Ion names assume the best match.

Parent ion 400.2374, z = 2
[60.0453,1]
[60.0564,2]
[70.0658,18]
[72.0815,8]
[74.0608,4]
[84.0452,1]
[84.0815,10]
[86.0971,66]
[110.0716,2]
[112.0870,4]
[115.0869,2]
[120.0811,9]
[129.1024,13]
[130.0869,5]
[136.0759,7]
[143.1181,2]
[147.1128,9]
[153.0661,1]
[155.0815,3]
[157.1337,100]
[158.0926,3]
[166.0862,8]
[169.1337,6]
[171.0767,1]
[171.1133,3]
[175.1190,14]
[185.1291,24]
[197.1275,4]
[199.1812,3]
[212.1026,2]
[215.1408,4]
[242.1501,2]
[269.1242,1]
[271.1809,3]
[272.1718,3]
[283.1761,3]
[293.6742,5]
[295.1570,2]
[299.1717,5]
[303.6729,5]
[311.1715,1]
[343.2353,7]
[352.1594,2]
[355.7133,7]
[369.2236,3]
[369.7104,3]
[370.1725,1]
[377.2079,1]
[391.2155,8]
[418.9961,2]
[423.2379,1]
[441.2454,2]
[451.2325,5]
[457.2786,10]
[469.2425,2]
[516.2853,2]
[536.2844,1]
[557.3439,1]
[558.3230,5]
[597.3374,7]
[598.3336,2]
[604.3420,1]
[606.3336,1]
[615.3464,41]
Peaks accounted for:
y1 147.1128
y3 343.2353
y5 457.2786
y6 558.3230
y7 615.3464
b2 185.1291
b3 242.1501
y1-H2O 129.1024
y1-NH3 130.0869
y7-H2O 597.3374
y7-H2O^2+ 299.1717
y8-H2O^2+ 355.7133
b7-H2O 536.2844
a2 157.1337
internal LG-CO 143.1181
internal GP 155.0815
internal PV-CO 169.1337
internal LG 171.1133
internal PV 197.1275
internal GGP 212.1026
internal GGPV 311.1715
imm. P 70.0658
imm. V 72.0815
imm. T 74.0608
imm. K-NH3 84.0815
imm. L/I 86.0971
First choice: ALGTGGPVK
Chance of being right: 99%
Lower-ranked matches: none
Mods: none | Molecular formula: C35H62N10O11 | Explained intensity: 75% | Bond coverage: 5 of 8 | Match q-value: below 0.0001 | Protein match: Lipid II isoglutaminyl synthase (glutamine-hydrolyzing) subunit MurT (murD, Q0RSZ2)

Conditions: This sample is of Frankia alni ACN14a origin. The digestion used trypsin. Acquisition was done on Q Exactive.